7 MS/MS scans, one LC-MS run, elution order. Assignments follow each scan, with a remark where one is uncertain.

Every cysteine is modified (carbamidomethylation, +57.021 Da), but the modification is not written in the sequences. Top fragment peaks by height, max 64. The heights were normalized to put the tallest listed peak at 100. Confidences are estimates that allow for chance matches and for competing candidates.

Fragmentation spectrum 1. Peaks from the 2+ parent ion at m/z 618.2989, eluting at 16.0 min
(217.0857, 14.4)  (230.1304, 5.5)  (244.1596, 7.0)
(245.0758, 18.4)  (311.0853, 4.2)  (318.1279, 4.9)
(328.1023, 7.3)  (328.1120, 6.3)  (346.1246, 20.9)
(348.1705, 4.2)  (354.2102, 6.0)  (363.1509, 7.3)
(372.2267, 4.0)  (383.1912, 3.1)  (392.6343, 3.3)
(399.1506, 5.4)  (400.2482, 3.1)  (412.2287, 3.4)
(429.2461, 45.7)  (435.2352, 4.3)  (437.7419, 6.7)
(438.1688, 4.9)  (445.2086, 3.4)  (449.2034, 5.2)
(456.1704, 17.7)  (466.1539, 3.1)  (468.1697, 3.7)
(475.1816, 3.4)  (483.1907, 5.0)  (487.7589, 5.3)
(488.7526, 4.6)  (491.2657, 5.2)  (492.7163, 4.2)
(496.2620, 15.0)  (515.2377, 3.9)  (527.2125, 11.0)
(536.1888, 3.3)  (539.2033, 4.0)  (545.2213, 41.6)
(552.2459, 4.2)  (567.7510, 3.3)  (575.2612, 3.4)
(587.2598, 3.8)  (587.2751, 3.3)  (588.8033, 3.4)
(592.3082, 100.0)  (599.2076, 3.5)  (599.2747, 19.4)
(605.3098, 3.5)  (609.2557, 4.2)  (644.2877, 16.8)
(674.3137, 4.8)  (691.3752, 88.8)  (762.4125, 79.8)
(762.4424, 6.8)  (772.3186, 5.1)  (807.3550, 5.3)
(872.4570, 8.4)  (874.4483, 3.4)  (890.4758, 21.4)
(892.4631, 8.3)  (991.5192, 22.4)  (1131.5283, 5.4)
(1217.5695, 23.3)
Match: no confident match

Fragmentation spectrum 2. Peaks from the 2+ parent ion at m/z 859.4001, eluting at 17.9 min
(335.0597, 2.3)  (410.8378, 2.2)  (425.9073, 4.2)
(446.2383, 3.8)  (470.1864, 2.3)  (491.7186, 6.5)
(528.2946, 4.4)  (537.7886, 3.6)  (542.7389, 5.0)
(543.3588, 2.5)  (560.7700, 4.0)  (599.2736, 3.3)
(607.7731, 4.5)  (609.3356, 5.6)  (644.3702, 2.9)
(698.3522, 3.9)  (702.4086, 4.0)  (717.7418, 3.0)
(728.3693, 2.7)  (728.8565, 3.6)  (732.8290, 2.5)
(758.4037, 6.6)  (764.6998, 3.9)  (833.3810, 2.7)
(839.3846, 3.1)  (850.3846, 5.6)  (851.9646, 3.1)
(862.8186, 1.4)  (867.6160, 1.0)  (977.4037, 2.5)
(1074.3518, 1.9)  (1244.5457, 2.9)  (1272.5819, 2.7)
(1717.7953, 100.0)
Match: YRCDYTTNVVQNGK (prob. 0.60)
Peak identities: parent (1717.7953); y7 (758.4037); parent-H2O++ (850.3846); y4 (446.2383); y6 (644.3702); b10 (1272.5819)

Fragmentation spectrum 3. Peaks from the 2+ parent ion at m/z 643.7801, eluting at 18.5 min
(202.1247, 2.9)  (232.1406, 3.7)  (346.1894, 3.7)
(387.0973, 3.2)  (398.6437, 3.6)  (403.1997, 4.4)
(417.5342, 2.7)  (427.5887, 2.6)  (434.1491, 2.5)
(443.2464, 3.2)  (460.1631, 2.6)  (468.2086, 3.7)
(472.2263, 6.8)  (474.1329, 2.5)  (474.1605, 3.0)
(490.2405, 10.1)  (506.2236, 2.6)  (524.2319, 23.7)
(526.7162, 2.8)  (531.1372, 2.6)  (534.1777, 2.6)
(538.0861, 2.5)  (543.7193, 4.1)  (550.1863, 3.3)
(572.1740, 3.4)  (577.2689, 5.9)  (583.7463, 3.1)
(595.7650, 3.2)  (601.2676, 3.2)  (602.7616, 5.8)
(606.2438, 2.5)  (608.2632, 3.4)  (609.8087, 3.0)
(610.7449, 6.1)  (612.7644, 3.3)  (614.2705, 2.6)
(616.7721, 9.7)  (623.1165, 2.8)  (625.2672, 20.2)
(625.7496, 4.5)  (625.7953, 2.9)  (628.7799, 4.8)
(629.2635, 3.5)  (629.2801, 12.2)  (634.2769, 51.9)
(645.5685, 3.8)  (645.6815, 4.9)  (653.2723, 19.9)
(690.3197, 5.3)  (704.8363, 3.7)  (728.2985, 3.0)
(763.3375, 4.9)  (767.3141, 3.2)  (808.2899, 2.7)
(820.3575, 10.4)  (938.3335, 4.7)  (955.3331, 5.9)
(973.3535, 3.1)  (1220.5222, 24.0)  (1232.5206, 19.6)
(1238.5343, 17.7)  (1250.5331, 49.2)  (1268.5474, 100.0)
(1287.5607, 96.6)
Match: unidentified

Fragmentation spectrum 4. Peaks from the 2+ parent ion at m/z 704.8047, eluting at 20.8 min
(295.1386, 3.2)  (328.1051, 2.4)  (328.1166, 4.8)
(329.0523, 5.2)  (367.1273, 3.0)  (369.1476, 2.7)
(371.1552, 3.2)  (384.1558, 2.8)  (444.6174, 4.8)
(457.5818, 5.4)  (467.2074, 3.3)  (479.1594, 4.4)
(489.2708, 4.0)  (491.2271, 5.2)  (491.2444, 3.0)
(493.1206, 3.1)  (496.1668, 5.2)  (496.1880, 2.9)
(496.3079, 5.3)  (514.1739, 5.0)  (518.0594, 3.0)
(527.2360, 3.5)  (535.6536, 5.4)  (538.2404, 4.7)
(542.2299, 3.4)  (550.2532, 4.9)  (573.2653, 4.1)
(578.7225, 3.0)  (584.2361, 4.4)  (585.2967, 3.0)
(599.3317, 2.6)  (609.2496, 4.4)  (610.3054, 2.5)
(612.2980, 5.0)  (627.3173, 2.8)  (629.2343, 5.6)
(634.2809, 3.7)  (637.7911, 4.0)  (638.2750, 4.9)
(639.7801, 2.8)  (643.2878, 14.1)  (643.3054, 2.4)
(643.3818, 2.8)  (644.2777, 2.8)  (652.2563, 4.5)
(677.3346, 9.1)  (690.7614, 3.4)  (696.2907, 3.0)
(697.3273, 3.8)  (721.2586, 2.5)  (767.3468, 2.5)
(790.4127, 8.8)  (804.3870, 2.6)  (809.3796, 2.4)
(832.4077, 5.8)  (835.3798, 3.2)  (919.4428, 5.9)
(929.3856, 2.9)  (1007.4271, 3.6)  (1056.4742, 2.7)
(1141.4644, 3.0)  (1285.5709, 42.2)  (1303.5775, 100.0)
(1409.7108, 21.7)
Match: no reliable match

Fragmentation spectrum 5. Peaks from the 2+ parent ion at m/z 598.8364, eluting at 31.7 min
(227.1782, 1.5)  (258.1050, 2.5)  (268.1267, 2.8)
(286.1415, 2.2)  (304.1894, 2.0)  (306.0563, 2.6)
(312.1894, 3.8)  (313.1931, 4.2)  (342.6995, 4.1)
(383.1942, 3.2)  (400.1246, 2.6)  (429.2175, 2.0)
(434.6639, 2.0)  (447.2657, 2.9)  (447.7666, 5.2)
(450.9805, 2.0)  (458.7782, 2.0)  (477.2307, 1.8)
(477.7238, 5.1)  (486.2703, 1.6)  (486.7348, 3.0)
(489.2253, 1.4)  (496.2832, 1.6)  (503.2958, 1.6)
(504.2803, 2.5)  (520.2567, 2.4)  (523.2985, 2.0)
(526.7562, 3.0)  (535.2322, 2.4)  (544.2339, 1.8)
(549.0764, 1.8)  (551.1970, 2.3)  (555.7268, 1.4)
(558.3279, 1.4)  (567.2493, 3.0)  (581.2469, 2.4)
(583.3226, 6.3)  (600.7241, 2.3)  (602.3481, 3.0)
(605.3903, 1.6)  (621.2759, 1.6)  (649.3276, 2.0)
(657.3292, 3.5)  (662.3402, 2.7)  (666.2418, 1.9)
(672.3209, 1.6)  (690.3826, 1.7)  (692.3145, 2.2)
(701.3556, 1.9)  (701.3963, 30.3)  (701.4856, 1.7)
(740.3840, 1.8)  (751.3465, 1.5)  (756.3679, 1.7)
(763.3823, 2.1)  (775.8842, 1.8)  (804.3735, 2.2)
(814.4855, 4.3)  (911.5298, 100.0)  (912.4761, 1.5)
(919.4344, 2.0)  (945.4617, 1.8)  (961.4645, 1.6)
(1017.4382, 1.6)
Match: no peptide assigned

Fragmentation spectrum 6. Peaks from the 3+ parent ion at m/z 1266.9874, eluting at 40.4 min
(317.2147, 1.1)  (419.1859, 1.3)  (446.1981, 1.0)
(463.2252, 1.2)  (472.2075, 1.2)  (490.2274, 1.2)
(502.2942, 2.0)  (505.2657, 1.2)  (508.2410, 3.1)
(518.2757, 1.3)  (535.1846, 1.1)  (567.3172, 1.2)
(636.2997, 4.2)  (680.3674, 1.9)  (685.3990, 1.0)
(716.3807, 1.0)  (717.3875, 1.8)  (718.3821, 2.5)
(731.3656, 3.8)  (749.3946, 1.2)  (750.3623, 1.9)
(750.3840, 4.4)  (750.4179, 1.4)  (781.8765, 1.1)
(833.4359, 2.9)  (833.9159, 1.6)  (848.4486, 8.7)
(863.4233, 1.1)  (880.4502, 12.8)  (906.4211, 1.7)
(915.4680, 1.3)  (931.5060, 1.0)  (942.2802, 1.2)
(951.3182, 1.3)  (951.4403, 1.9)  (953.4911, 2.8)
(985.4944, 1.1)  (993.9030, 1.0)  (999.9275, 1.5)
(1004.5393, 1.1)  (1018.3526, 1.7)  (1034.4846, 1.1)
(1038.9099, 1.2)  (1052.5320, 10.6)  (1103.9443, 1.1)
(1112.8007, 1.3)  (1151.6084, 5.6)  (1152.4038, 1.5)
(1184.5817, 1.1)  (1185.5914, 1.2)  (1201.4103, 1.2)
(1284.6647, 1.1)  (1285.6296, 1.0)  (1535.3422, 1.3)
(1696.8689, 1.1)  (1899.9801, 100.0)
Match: unidentified

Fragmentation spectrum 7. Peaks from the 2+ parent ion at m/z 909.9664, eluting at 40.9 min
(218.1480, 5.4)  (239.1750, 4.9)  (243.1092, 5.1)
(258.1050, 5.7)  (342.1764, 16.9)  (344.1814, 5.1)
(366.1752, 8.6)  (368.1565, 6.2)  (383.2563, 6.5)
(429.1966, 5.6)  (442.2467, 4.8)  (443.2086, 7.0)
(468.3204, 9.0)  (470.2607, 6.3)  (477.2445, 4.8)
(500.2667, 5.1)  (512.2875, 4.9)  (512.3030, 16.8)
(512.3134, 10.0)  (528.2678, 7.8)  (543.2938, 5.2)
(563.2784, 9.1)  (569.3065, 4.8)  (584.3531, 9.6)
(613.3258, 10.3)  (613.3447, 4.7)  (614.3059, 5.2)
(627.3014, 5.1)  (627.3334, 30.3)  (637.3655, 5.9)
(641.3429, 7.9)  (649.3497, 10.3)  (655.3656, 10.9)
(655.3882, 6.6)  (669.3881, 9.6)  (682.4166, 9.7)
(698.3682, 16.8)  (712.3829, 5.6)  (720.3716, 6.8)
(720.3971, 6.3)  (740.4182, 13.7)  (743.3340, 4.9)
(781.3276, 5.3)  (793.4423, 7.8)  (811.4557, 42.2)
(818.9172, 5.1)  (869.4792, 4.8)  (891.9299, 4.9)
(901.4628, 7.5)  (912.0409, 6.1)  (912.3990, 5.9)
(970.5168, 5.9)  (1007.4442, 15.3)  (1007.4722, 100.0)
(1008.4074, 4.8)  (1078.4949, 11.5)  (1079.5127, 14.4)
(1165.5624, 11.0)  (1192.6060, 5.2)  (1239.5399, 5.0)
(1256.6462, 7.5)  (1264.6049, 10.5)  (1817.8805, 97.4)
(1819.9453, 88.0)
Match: unassigned
A peptide near this m/z would explain some peaks: ALVVEDLAPNYAGCAVR/2 at m/z 909.45, with b6 (627.3334); b7 (740.4182); b8 (811.4557); y9 (1007.4722); b12 (1256.6462)

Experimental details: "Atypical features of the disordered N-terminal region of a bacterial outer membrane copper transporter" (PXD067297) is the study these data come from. Source species: Caulobacter vibrioides NA1000. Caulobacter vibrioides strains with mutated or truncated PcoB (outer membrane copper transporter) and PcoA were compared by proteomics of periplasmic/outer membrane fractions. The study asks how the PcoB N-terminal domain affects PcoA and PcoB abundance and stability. The sample: strain: NA1000; medium: PYE. The peptides result from digestion with trypsin. Acquired on timsTOF Pro.